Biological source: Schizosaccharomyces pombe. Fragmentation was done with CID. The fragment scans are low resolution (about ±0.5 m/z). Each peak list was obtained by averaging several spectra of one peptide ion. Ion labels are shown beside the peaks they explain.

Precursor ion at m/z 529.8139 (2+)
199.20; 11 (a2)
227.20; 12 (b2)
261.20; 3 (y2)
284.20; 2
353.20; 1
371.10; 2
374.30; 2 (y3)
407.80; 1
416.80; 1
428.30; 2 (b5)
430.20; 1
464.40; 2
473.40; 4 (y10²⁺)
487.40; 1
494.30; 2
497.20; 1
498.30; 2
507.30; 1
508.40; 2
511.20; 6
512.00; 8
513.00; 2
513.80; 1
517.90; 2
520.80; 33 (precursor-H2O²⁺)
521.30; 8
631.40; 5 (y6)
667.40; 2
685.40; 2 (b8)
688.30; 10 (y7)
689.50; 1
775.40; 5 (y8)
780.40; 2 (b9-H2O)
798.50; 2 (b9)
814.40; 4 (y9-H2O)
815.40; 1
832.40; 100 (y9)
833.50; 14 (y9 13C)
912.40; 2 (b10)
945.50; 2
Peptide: IIGSGGSIINK (firm)
Modified residues: none
Elemental formula: C46H83N13O15
Calculated mass: 1057.6132 Da
Matched intensity: 80%
Source protein: Vigilin 1 (vgl1, O59810)
Location: 1234-1244
Residues whose order the peaks leave open: G6-I8